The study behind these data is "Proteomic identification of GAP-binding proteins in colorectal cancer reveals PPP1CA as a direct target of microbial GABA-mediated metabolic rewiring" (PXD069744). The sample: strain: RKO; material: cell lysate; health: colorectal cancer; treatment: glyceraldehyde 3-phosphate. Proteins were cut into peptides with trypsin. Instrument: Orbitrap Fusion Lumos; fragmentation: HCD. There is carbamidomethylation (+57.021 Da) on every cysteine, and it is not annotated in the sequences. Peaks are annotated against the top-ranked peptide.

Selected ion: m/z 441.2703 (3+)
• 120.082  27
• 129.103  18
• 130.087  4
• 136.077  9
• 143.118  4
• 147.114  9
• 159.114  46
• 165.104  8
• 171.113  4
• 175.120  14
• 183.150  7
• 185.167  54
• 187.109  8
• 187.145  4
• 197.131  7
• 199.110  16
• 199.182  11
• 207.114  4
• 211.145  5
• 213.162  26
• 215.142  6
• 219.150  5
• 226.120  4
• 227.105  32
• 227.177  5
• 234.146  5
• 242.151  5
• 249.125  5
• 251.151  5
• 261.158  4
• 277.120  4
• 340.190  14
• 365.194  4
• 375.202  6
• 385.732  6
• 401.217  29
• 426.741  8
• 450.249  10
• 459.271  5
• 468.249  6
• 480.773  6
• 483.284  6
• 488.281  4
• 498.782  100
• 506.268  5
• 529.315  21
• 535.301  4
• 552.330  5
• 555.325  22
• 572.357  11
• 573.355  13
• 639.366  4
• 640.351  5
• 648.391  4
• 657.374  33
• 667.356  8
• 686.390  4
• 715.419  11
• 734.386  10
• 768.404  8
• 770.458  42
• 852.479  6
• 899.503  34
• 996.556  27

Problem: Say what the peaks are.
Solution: 175.120 [y1], 183.150 [internal-LP-CO], 185.167 [a2], 199.110 [internal-PE-CO], 199.182 [internal-IL-CO], 211.145 [internal-LP], 213.162 [b2], 227.105 [internal-PE], 227.177 [internal-IL], 242.151 [internal-IQ], 340.190 [internal-LPE], 385.732 [y6++], 401.217 [y3], 468.249 [internal-PEIQ], 498.782 [y8++], 529.315 [y4], 555.325 [y9++], 639.366 [y5-H2O], 640.351 [y5-NH3], 657.374 [y5], 770.458 [y6], 899.503 [y7], 996.556 [y8]

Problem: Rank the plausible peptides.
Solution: VILPEIQKPER
Confidence: 99%
Next best: none found

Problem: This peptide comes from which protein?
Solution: Protein transport protein Sec61 subunit alpha isoform 1 (SEC61A1, P61619), residues 14 to 24.

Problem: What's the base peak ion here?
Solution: m/z 498.782 is assigned as y8++, that is, the last 8 residues (PEIQKPER), charge 2+.

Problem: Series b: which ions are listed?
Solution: b2.

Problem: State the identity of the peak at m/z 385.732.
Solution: m/z 385.732 is labelled y6++, which refers to the last 6 residues (IQKPER), charge 2+.